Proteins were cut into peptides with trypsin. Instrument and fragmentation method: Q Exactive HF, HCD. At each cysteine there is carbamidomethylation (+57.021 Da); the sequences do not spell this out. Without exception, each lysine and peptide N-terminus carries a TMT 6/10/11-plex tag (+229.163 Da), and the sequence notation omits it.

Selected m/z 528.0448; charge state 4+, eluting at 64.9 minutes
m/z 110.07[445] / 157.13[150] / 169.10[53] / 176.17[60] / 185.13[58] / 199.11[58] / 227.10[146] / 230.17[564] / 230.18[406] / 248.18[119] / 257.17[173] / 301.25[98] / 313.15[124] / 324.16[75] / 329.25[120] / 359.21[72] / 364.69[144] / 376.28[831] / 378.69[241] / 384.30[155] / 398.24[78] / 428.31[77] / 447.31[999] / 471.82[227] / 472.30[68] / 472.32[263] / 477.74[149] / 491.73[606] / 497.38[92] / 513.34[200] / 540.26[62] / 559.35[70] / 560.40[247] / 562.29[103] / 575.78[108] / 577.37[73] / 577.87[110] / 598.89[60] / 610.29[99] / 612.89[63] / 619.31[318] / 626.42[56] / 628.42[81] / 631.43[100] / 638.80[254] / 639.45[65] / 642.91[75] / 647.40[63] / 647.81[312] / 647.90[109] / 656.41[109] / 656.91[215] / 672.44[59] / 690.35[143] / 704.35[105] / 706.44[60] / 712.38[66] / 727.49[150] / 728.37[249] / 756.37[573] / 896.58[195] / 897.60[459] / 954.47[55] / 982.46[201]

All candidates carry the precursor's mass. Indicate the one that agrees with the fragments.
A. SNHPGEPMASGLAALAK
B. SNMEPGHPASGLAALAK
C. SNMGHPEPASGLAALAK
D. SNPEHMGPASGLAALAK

It's C: SNMGHPEPASGLAALAK.

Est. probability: 0.99
Peak labels: y2 at 447.31; y1 at 376.28; b7²⁺ at 491.73; b5 at 756.37; whole tag at 230.17; imm. H at 110.07; b4 at 619.31; b11²⁺ at 647.81; b11-H2O²⁺ at 638.80; a5 at 728.37; y3 at 560.40; b5²⁺ at 378.69; b7 at 982.46; int LA-CO at 157.13; int PE at 227.10; int PASG at 313.15; b9²⁺ at 575.78; b12²⁺ at 704.35; b3 at 562.29; y4 at 631.43; b10-H2O²⁺ at 610.29; int PEP at 324.16; b8²⁺ at 540.26; int LA at 185.13; int PE-CO at 199.11; a7 at 954.47; int PA at 169.10